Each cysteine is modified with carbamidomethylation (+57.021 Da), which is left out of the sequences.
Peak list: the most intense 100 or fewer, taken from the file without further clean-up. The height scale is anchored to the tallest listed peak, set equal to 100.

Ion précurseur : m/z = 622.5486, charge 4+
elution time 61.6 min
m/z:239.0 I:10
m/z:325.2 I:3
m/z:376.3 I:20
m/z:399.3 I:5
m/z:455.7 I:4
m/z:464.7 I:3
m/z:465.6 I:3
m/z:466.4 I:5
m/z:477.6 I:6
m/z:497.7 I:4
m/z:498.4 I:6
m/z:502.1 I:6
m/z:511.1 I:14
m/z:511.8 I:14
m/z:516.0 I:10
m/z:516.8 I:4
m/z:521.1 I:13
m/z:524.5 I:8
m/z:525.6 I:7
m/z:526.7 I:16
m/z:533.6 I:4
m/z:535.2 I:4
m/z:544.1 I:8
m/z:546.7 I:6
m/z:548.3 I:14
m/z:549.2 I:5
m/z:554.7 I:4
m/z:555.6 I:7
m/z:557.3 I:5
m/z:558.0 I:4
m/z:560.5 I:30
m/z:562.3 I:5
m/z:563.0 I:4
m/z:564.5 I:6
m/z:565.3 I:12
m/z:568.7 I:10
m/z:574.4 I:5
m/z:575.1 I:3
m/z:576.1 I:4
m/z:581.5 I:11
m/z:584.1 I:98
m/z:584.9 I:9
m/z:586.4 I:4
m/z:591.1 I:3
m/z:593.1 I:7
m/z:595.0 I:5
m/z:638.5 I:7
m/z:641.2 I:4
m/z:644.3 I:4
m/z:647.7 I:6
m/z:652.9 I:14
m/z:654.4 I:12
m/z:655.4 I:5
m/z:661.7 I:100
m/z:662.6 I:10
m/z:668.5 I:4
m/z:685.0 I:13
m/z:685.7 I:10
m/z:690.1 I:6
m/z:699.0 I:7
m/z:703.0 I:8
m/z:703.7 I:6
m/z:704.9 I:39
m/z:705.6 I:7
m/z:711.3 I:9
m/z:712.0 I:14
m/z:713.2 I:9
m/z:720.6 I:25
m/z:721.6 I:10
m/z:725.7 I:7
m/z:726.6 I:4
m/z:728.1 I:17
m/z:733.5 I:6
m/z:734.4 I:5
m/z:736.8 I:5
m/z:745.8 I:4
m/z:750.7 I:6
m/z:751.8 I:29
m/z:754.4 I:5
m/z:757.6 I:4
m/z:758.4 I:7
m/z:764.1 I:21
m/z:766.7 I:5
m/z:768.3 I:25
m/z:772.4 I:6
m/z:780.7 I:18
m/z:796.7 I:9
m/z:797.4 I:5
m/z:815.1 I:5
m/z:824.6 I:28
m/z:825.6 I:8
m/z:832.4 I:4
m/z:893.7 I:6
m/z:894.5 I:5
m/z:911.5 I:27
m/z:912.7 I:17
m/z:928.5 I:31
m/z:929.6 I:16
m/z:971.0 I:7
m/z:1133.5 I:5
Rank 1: VVGRLEAVSHASDTHCGYGDSAAK
Posterior probability: 0.99
Bonds covered: 12 of 23
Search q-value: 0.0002
From protein: Adenylyl cyclase-associated protein 1 (CAP1, Q3SYV4)
Observed mass: 2486.165 Da
Residues the ladder does not order: V1-E6, A7-V8, S9-H10, G19-D20, S21-K24
Ion assignments: y4 (376.3) | y6 (548.3) | y6 M+1 (549.2) | b11++ (560.5) | y11++ (584.1) | y12++ (641.2) | b6 (654.4) | b6 M+1 (655.4) | b13++ (661.7) | y13++ (685.0) | b20+++ (704.9) | y7 (711.3) | b14++ (712.0) | y14++ (720.6) | y8 (768.3) | b15++ (780.7) | b8 (824.6) | b8 M+1 (825.6) | y16++ (832.4) | b9 or y9-NH3 (911.5) | y9 (928.5) | y9 M+1 (929.6)

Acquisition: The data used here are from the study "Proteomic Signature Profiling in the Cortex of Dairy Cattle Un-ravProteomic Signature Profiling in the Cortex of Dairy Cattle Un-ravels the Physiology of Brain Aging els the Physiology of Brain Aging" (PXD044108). Taxonomy: Bos taurus. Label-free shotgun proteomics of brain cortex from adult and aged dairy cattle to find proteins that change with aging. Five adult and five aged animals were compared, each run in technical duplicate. Sample details: material: brain cortex; health: healthy; treatment: adult (7-12 years). The peptides come from proteins digested with trypsin. Which instrument and fragmentation? LTQ Orbitrap and CID. Fragment masses are of low resolution, good to about 0.5 m/z.